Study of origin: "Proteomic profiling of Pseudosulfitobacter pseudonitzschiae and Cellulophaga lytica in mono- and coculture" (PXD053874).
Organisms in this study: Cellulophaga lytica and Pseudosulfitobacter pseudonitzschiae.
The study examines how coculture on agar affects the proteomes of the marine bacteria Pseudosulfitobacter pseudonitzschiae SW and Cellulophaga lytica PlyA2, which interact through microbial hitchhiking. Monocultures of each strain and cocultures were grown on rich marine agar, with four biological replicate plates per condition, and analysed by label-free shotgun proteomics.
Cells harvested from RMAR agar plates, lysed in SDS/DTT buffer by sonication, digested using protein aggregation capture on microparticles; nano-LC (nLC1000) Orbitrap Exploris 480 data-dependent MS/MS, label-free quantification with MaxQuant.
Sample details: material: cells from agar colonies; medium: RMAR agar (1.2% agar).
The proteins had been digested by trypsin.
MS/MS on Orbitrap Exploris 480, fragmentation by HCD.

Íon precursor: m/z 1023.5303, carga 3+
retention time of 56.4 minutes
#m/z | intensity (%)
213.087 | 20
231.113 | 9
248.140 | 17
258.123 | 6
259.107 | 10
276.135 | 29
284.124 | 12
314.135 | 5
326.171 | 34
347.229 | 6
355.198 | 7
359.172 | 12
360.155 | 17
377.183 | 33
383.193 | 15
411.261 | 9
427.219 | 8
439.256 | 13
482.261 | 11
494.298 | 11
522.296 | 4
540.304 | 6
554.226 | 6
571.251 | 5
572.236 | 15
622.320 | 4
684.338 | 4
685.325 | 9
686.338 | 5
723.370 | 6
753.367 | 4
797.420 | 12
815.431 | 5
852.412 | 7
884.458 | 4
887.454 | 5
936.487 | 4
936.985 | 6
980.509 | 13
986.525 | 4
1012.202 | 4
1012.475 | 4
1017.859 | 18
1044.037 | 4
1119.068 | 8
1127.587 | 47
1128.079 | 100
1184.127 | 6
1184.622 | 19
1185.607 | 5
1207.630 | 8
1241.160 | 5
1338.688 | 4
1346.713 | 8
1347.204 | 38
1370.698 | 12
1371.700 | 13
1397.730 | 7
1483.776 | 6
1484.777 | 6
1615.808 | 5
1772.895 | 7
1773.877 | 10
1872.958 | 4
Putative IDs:
* QFTPDLLPADVVGTMIYNIKENDFSIK	0.99
PTMs: none
Molecular formula: C140H218N32O43S
Error: +3.7 ppm
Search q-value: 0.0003
Protein's organism: Cellulophaga lytica
Observed mass: 3067.569 Da
Peptide ends: one end was not made by the enzyme
What each peak is:
mz,ion
1127.587,y20++
326.171,internal-PDL
377.183,b3
276.135,b2
213.087,internal-PD
1017.859,precursor-NH3+++
248.140,a2
360.155,b3-NH3
383.193,internal-PADV
572.236,b5-NH3
439.256,internal-PDLL
1371.700,y11 M+1
980.509,y8
797.420,b7-H2O
1370.698,y11
359.172,b3-H2O
284.124,internal-PAD
494.298,y4
482.261,internal-PADVV
259.107,b2-NH3
685.325,b6-NH3
1119.068,y20-NH3++
1346.713,y24++
1207.630,y10
427.219,internal-TPDL
1772.895,y15
852.412,y7
1184.127,y21++
723.370,y6
936.985,y16++ M+1
1484.777,y12 M+1
1483.776,y12
258.123,b2-H2O
347.229,y3
815.431,b7
571.251,b5-H2O
314.135,internal-TPD
684.338,b6-H2O
936.487,y16++